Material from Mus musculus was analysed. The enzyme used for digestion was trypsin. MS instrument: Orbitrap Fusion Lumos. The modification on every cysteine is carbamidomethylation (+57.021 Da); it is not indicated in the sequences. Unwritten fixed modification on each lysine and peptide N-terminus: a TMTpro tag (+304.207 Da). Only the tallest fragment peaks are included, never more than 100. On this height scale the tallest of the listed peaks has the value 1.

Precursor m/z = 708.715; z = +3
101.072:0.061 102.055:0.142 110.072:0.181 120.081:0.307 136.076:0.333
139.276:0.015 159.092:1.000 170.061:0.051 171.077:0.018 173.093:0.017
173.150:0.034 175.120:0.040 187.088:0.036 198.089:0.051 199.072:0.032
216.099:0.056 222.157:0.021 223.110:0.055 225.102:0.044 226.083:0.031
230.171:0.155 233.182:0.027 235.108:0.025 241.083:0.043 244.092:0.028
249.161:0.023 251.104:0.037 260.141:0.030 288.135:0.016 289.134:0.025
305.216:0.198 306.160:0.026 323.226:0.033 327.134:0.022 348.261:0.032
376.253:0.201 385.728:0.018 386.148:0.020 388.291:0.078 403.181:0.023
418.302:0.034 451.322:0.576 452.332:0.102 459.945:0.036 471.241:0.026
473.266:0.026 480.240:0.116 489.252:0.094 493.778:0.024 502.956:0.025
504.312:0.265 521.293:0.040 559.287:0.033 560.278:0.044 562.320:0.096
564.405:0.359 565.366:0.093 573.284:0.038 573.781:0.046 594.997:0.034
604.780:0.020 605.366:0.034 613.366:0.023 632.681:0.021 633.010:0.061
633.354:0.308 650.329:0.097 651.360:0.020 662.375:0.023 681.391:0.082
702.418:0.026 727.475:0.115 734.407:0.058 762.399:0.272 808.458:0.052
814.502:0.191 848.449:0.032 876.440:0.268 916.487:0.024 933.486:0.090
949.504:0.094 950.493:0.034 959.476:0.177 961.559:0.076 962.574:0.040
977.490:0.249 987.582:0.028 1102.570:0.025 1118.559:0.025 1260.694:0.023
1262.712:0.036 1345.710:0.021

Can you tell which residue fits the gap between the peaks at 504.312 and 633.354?
Observed 129.042, residue mass 129.043, matched to glutamate (E).

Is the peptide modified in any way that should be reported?
Negative.

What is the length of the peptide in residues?
Length: 12 residues.

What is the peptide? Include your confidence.
AQEENTWFSYLK (prob. 0.99)

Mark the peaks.
imm W (159.092), y1 (451.322), y2 (564.405), imm Y (136.076), b3 (633.354), imm F (120.081), b4 (762.399), b5 (876.440), b2 (504.312), b6 (977.490), b1 (376.253), whole tag (305.216), y4 (814.502), b6-H2O (959.476), imm E (102.055), y3 (727.475), imm Q (101.072), a4 (734.407), int NT (216.099), int SY-CO (223.110), int NT-H2O (198.089), int SY (251.104), a3 (605.366), a1 (348.261), a5 (848.449), int EN-H2O (226.083), int TW-CO (260.141), int EN (244.092), int FS (235.108), y8-NH3 (1345.710), int TW (288.135)